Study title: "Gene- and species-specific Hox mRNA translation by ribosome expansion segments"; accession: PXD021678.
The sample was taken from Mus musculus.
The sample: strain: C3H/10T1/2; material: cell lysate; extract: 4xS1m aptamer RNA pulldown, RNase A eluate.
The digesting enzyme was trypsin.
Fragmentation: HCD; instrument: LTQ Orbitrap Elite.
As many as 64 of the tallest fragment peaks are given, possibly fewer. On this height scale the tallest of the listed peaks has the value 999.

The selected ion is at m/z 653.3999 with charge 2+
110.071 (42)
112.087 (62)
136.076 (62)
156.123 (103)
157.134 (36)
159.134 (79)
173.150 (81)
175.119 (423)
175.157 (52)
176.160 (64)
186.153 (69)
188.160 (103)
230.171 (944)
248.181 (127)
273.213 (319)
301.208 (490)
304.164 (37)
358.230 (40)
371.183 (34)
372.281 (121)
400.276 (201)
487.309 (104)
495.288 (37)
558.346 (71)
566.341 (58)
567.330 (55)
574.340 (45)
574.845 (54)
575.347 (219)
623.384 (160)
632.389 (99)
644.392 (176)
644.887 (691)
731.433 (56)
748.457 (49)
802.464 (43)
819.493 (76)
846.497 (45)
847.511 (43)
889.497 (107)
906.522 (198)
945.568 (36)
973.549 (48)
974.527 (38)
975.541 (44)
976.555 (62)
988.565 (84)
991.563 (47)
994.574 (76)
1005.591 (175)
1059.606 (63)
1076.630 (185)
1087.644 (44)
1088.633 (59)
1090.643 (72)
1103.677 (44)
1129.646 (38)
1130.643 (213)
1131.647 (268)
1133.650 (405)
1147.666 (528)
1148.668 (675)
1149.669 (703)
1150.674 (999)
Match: [+229.1629]-AVSASK[+229.1629]ER
How sure: secure
Matched intensity: 42%; Bond coverage: 6 of 7; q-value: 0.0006
Fragment annotation: 175.119 y1 | 304.164 y2 | 748.457 y4 | 819.493 y5 | 906.522 y6 | 1005.591 y7 | 301.208 b1 | 400.276 b2 | 487.309 b3 | 558.346 b4 | 566.341 b7 2+ | 731.433 y4-NH3 | 802.464 y5-NH3 | 889.497 y6-NH3 | 988.565 y7-NH3 | 273.213 a1 | 372.281 a2 | 644.392 prec-H2O 2+ | 644.887 prec-NH3 2+ | 574.340 int(SK[+229.1629]E) | 112.087 immonium R-NH3 | 230.171 whole tag